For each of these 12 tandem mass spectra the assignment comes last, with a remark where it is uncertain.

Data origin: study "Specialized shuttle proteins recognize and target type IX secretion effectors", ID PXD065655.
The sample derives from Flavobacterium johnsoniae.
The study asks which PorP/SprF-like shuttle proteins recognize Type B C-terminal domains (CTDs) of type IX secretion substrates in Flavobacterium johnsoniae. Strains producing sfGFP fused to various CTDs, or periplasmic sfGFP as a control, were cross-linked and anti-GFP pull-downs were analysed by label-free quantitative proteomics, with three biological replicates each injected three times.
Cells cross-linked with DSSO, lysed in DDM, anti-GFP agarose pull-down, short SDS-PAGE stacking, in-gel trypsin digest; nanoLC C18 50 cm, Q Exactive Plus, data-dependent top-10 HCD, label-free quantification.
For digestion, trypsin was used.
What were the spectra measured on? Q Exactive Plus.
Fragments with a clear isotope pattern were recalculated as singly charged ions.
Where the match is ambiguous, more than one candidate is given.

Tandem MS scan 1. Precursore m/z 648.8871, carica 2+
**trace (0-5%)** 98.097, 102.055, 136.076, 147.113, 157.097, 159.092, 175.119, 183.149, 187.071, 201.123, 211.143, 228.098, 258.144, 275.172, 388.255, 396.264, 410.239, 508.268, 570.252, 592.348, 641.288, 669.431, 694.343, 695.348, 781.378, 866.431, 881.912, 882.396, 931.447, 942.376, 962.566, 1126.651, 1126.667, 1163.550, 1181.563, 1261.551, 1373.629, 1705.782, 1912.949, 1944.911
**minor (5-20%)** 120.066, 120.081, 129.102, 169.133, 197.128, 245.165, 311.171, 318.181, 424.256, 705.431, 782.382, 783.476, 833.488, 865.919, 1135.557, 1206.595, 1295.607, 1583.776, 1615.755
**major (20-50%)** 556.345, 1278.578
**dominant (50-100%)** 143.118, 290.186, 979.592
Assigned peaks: y9 979.592, a1 143.118, a2 290.186, y5 556.345, y7 783.476, immonium F 120.081, int. PVN 311.171, int. PV-CO 169.133, b2 318.181, int. PVNL 424.256, y1-H2O 129.102, int. PV 197.128, y6 669.431, int. PVNLPA 592.348, int. LP 211.143, int. LP-CO 183.149, int. PALQ 410.239, y1 147.113, y10 1126.667, y3 388.255, y2 275.172, y2-NH3 258.144, y9-NH3 962.566
Rank 1: [Carbamidomethyl]-IFPVNLPALQK (70%)

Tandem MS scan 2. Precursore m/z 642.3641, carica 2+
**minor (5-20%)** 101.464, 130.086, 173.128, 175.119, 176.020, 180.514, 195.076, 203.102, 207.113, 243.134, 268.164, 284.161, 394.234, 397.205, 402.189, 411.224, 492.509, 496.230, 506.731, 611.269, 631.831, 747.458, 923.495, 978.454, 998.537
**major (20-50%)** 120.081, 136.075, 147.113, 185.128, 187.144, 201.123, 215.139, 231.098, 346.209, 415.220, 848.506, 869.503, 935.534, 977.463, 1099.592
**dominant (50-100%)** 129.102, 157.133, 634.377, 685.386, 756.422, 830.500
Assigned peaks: y7 756.422, y6 685.386, a2 157.133, y1-H2O 129.102, int. TE 231.098, y8 869.503, int. IT-CO 187.144, b2 185.128, y10 1099.592, y1 147.113, int. IT 215.139, b4 415.220, y3 346.209, int. TE-CO 203.102, y1-NH3 130.086, y9 998.537, b4-H2O 397.205, b3-H2O 268.164, int. EI 243.134, int. EIAP 411.224
Rank 1: AITEIAPT[Formyl]IAQK (85%)
Calculated monoisotopic mass: 1282.7133 Da | Residues the ladder does not order: A1-I2, P7-I9, A10-Q11

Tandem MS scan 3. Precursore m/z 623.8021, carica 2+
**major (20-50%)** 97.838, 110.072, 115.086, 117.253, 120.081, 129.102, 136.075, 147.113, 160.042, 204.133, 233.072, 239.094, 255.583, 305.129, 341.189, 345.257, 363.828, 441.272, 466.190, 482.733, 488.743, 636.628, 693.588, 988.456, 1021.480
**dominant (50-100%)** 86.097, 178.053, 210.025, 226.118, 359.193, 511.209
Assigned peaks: y3 359.193, immonium L/I 86.097, b2 226.118, y9 1021.480, y1-H2O 129.102, y1 147.113
Rank 1: PQSM[Oxidation]DLSLPDK (55%)

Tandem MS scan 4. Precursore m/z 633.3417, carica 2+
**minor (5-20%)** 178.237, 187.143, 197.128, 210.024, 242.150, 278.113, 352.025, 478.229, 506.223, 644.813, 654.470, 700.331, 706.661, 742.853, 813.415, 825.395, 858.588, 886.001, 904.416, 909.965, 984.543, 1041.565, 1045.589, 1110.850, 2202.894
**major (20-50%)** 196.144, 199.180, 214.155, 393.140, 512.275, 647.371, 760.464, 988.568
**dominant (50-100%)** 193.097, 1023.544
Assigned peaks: a1 193.097, y6 647.371, y9 988.568, b3 393.140, y10 1045.589, b4 506.223, b2 278.113, a4 478.229
Rank 1: [Carbamidomethyl]-YGDLIATINTK (85%)
Calculated monoisotopic mass: 1264.6663 Da | Residues the ladder does not order: A6-K11

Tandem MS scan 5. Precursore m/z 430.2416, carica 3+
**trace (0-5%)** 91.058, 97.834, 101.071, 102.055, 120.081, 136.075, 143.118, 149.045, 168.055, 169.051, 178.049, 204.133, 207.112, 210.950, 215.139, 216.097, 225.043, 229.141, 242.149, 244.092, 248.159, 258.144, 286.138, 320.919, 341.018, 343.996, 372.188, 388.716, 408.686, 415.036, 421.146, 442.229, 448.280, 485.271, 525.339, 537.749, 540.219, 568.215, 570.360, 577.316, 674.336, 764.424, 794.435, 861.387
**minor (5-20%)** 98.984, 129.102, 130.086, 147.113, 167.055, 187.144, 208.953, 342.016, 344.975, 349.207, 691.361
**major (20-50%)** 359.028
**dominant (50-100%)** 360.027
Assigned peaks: y1-H2O 129.102, y1 147.113, y3 349.207, y6 691.361, y1-NH3 130.086, b2-H2O^2 120.081, b4 485.271, y2 248.159, y4 448.280, a1 101.071, immonium E 102.055, y5 577.316, b3 372.188, y6-NH3 674.336
Rank 1: [Carbamidomethyl]-AKDLLNEVTTK (50%); or AKD[Carbamidomethyl]LLNEVTTK (20%)
The fragments leave the site open.

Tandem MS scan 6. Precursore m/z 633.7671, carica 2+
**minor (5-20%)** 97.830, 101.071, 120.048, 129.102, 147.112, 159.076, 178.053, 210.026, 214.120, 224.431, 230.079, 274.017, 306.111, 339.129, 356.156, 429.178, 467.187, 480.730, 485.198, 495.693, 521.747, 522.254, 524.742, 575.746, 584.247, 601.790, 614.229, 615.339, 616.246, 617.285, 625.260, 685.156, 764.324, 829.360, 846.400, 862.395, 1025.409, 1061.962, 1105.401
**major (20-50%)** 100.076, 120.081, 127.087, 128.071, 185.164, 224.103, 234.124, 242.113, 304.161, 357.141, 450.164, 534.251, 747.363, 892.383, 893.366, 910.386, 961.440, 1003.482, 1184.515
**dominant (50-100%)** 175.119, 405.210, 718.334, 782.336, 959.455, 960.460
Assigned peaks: y6-CH4SO 718.334, y6 782.336, y1 175.119, y3 405.210, b2 242.113, y4 534.251, b3 357.141, y2 304.161, y7-H2O 892.383, a1 100.076, y7-NH3 893.366, y7 910.386, b2-H2O 224.103, b1 128.071, b3-H2O 339.129, b4-H2O 467.187, y5-H2O 617.285, y6-H2O 764.324, y8 1025.409, precursor-NH3^2 625.260, b5-H2O 614.229, a2 214.120, immonium Q 101.071, y7-CH4SO 846.400, b4 485.198
Rank 1: [Formyl]-VNDQM[Oxidation]TETER (90%)
Calculated monoisotopic mass: 1265.5194 Da | Residues the ladder does not order: M5-T6

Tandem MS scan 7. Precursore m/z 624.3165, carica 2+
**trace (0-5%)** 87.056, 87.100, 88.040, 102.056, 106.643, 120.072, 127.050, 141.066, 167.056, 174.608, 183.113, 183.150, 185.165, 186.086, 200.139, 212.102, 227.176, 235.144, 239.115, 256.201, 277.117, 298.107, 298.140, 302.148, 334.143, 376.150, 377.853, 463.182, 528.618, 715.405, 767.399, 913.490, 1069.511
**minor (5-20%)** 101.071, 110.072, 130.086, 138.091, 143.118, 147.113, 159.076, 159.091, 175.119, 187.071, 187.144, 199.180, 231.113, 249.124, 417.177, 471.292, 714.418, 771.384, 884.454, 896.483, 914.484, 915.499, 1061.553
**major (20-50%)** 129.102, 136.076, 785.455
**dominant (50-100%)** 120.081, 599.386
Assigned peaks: immonium F 120.081, y5 599.386, y7 785.455, a2 159.076, y8 914.484, y6 714.418, y8-H2O 896.483, b2 187.071, y9 1061.553, int. LL-CO 199.180, int. FT[Formyl]-CO 249.124, y1 175.119, b3 334.143, b4 463.182, a1 88.040, int. FT[Formyl] 277.117, int. LL 227.176
Rank 1: DAFT[Formyl]ADPTLLR (90%)
Calculated monoisotopic mass: 1246.6194 Da | Residues the ladder does not order: D1-A2, P7-L10

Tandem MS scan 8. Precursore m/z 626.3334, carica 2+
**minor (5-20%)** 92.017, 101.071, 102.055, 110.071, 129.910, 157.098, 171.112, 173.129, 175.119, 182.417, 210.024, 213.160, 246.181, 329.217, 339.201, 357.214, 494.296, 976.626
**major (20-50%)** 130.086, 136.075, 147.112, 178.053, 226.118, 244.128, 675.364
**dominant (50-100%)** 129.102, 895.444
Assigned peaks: a1 129.102, y8 895.444, immonium Y 136.075, b2-H2O 226.118, b2 244.128, y6 675.364, y1 147.112, y1-NH3 130.086, a3 329.217, b3 357.214, y2 246.181, immonium E 102.055, b3-H2O 339.201, immonium Q 101.071, b1 157.098, int. LG 171.112
Rank 1: [Formyl]-KSLGYATQEVK (75%); or K[Formyl]SLGYATQEVK (5%); or KS[Formyl]LGYATQEVK (5%)
The fragments leave the site open.

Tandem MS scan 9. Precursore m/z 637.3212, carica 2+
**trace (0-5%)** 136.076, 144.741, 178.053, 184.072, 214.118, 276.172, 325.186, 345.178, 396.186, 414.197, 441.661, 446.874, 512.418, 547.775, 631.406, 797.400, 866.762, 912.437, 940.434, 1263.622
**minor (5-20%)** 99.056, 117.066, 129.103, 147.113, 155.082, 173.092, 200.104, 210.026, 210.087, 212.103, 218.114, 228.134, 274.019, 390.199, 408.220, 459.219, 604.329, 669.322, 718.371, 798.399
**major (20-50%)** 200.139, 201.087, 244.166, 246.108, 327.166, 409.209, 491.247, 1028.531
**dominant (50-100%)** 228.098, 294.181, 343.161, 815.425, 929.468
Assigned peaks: y7 815.425, y8 929.468, b2-H2O 228.098, y9 1028.531, int. NL-CO 200.139, b2 246.108, b3-H2O 327.166, y4 491.247, a1 117.066, int. NL 228.134, y1 147.113, y7^2 408.220, y1-H2O 129.103, a2 218.114, y7-NH3 798.399, y3 390.199, int. NP 212.103, y5 604.329, int. PNLTNE 669.322, y6 718.371, b4 459.219, y8-NH3 912.437, b3 345.178, int. PNL 325.186, int. VN 214.118
Rank 1: [Carbamidomethyl]-STVNPNLTNEK (65%)

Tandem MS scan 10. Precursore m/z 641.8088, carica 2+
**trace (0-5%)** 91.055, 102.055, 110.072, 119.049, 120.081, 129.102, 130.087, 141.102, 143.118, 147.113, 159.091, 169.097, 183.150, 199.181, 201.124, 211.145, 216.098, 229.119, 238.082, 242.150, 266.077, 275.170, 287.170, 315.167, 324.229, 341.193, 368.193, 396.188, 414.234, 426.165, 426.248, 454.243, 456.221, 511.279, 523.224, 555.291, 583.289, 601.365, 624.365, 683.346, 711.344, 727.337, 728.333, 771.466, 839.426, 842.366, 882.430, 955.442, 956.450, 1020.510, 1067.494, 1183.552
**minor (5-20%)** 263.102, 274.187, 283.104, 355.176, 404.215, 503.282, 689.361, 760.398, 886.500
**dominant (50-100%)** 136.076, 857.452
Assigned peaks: immonium Y 136.076, y8 857.452, y6 689.361, y7 760.398, b2 263.102, y5 503.282, int. PAW 355.176, y4 404.215, y2-NH3 201.124, y1-H2O 129.102, int. PAWV 454.243, int. PA 169.097, y1 147.113, int. PAWVE 583.289, immonium W 159.091, int. PA-CO 141.102, y3 275.170, y9 1020.510, int. VE 229.119, immonium E 102.055, b3 426.165, b4 523.224, y1-NH3 130.087
Rank 1: [Formyl]-YAYPAWVEGAK (90%)
Calculated monoisotopic mass: 1281.6030 Da | Residues the ladder does not order: Y1-A2, G9-A10

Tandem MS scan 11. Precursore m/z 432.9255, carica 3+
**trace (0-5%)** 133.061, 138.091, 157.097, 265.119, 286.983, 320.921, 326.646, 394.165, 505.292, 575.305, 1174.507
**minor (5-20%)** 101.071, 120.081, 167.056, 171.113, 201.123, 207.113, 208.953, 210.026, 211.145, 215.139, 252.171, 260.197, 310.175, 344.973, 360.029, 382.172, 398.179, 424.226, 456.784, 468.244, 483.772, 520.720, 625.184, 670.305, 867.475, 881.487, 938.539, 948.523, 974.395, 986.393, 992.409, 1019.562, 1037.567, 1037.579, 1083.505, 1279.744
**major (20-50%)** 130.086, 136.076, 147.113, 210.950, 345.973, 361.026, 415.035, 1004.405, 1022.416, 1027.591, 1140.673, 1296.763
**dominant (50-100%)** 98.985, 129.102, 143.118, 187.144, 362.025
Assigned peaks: a1 129.102, y1 147.113, precursor 1296.763, y1-NH3 130.086, y10 1140.673, y9 1027.591, b7 867.475, immonium Q 101.071, b9-H2O 1019.562, b8^2 483.772, b9 1037.579, y2 260.197, b2-H2O 252.171, b8-H2O 948.523, y8^2 456.784, y9-H2O^2 505.292, b1 157.097
Rank 1: [Formyl]-KLDRPTQVALK (85%)
Calculated monoisotopic mass: 1295.7561 Da | Residues the ladder does not order: R4-Q7

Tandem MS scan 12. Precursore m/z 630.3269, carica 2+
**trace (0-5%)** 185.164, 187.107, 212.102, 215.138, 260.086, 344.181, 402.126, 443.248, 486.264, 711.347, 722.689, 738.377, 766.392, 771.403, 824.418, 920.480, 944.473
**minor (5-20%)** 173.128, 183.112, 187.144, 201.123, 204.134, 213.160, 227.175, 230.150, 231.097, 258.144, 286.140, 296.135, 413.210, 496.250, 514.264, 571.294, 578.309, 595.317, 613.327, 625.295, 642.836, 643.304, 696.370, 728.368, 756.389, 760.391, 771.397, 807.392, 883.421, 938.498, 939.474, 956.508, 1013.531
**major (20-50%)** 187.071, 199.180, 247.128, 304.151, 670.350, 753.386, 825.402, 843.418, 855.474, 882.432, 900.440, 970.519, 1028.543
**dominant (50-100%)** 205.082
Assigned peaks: no ion series assigned
Rank 1: no reliable match